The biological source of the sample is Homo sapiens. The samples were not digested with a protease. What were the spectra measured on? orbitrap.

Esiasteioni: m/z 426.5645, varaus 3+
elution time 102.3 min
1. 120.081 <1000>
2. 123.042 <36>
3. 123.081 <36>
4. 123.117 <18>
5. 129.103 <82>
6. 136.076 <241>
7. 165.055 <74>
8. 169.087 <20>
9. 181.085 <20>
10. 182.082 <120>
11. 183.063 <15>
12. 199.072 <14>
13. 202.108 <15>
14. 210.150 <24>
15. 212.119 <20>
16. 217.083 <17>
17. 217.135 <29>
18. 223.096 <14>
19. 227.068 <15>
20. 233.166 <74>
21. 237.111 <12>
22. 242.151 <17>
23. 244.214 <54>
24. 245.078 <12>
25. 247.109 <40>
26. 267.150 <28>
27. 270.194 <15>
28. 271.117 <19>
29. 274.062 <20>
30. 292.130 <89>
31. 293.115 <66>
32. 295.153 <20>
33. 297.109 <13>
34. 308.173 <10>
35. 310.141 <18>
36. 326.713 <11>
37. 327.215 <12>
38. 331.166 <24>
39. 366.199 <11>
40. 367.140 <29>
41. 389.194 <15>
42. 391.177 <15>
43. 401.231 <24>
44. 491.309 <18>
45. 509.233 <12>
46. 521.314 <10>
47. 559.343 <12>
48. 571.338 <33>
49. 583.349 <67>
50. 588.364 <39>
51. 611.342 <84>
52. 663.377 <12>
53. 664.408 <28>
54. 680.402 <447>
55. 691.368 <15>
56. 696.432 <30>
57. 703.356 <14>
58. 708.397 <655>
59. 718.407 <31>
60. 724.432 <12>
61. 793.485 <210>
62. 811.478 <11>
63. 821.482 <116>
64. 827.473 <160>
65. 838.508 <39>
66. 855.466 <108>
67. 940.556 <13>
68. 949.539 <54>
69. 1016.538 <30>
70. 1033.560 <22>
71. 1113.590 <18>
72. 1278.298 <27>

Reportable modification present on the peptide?
Nope.

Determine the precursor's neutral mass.
1276.672 Da, obtained as 3 × (m/z − 1.00728).

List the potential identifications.
FPFRIGHIQY, near certain

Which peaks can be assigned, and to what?
y1: 182.082
y2: 310.141
y8: 1033.560
b6: 718.407
b7: 855.466
y2-H2O: 292.130
y2-NH3: 293.115
y8-NH3: 1016.538
y9-NH3: 1113.590
a2: 217.135
a7: 827.473
IGH internal: 308.173
RIG internal: 327.215
PFR internal: 401.231
PFRIG internal: 571.338
PFRIGH internal: 708.397
immonium F: 120.081
immonium Y: 136.076

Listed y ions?
y1, y2 and y8.

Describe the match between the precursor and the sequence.
Using the theoretical m/z of 426.5645, one obtains an error of 0.0 ppm.

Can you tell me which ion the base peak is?
The ion at m/z 120.081 is immonium F, corresponding to the immonium ion of phenylalanine.

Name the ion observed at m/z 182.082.
m/z 182.082 is assigned as y1, that is, the last residue (Y), charge 1+.